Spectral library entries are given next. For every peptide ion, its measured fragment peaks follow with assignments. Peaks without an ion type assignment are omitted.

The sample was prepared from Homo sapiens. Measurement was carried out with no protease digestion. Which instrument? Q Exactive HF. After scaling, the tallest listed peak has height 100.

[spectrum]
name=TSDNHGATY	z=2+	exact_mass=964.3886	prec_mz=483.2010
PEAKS
ion 74.061: 100 [a1]; ion 110.072: 25 [Imm-H]; ion 136.076: 81 [Imm-Y]; ion 161.092: 64 [a2]; ion 171.077: 10 [b2-H2O];
ion 182.081: 93 [y1]; ion 189.087: 39 [b2]; ion 283.128: 32 [y2]; ion 424.159: 10 [internal DNHG]; ion 612.237: 16 [b6];
ion 655.279: 14 [a7]; ion 665.265: 20 [b7-H2O]; ion 683.274: 36 [b7]; ion 766.314: 13 [b8-H2O]; ion 777.316: 16 [y7]
Conf.: 99%

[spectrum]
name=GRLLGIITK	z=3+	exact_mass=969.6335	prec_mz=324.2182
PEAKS
ion 86.097: 100 [Imm-L/I]; ion 129.102: 6 [y1-H2O]; ion 130.087: 6 [y1-NH3]; ion 147.113: 16 [y1]; ion 197.104: 6 [b2-NH3];
ion 214.130: 24 [b2]; ion 248.161: 37 [y2]; ion 327.215: 8 [b3]; ion 361.246: 17 [y3]; ion 497.320: 40 [b5];
ion 531.352: 8 [y5]
Conf.: 99%

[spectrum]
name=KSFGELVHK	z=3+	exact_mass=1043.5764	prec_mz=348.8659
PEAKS
ion 84.045: 11 [Imm-E-H2O]; ion 84.081: 100 [Imm-K-NH3]; ion 86.097: 46 [Imm-L/I]; ion 102.055: 22 [Imm-E]; ion 110.072: 29 [Imm-H];
ion 120.081: 24 [Imm-F]; ion 129.102: 20 [y1-H2O]; ion 130.086: 7 [y1-NH3]; ion 147.113: 7 [y1]; ion 266.161: 19 [y2-H2O];
ion 284.171: 38 [y2]; ion 304.182: 3 [y5-H2O^2]; ion 383.240: 19 [y3]; ion 403.197: 3 [b4-NH3]; ion 420.223: 7 [b4];
ion 496.324: 10 [y4]; ion 532.240: 7 [b5-NH3]; ion 549.268: 8 [b5]; ion 664.380: 3 [y6-H2O]; ion 682.389: 18 [y6]
Conf.: 99%

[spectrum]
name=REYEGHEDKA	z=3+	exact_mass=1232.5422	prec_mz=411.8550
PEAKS
ion 90.056: 8 [y1]; ion 102.056: 28 [Imm-E]; ion 110.072: 50 [Imm-H]; ion 136.076: 27 [Imm-Y]; ion 286.151: 14 [b2];
ion 405.852: 27 [parent-H2O^3]; ion 444.210: 8 [y4-H2O]; ion 449.214: 12 [b3]; ion 451.194: 9 [b7^2]; ion 578.258: 13 [b4];
ion 635.278: 15 [b5]; ion 1016.404: 32 [b8]; ion 1233.547: 100 [parent]
Conf.: 99%

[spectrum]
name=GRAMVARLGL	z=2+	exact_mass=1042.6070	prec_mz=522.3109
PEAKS
ion 86.097: 4 [Imm-L/I]; ion 104.053: 3 [Imm-M]; ion 189.123: 1 [y2]; ion 197.104: 2 [b2-NH3]; ion 214.130: 1 [b2];
ion 268.140: 1 [b3-NH3]; ion 529.345: 2 [y5]; ion 628.415: 2 [y6]; ion 725.388: 3 [b7-NH3]; ion 742.412: 2 [b7];
ion 759.455: 1 [y7]; ion 830.492: 5 [y8]; ion 1043.613: 100 [parent]
Conf.: 99%